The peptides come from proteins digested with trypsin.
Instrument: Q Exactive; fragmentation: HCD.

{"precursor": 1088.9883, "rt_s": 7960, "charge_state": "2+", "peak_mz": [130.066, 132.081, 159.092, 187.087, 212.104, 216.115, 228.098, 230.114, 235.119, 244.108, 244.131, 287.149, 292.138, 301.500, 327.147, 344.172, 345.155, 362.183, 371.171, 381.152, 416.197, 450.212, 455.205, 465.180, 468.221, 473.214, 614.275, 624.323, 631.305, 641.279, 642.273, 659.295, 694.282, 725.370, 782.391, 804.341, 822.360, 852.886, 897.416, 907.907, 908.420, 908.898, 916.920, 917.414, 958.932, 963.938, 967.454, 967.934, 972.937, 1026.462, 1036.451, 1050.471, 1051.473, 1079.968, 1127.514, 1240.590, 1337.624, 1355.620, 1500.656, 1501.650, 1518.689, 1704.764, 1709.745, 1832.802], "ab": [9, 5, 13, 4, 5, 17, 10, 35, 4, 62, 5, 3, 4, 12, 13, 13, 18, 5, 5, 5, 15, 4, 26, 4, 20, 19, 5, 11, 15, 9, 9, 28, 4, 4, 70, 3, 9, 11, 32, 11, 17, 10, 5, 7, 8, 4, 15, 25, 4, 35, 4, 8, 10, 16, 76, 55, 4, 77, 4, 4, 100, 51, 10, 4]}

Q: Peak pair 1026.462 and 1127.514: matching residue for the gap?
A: A difference of 101.052 is observed; it matches threonine (T), residue mass 101.048.

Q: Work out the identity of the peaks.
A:
| m/z | ion |
|---|---|
| 371.171 | y4 |
| 468.221 | y5 +P |
| 624.323 | y6 +R |
| 725.370 | y7 +T |
| 782.391 | y8 +G |
| 897.416 | y9 +D |
| 1026.462 | y10 +E |
| 1127.514 | y11 +T |
| 1240.590 | y12 +L |
| 1355.620 | y13 +D |
| 1518.689 | y14 +Y |
| 1704.764 | y15 +W |
| 852.886 | y15++ |
| 1832.802 | y16 +Q |
| 916.920 | y16++ |
| 967.454 | y17++ +T |
| 244.108 | b2 +GW |
| 345.155 | b3 +T |
| 473.214 | b4 +Q |
| 659.295 | b5 +W |
| 822.360 | b6 +Y |
| 1050.471 | b8 +DL |
| 1709.745 | b14 |
| 450.212 | y5-H2O |
| 1337.624 | y13-H2O |
| 1500.656 | y14-H2O |
| 1501.650 | y14-NH3 |
| 907.907 | y16-H2O++ |
| 958.932 | y17-NH3++ |
| 1051.473 | y18-H2O++ |
| 327.147 | b3-H2O |
| 455.205 | b4-H2O |
| 641.279 | b5-H2O |
| 642.273 | b5-NH3 |
| 804.341 | b6-H2O |
| 963.938 | b16-NH3++ |
| 216.115 | a2 |
| 1079.968 | prec-H2O++ |
| 212.104 | internal TQ-H2O |
| 230.114 | internal TQ |
| 235.119 | internal PH |
| 292.138 | internal PHG |
| 465.180 | internal WYD |
| 159.092 | imm. W |
| 917.414 | y16++ isotope |

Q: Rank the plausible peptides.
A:
1. GWTQWYDLTEDGTRPHGAS, confident, 99%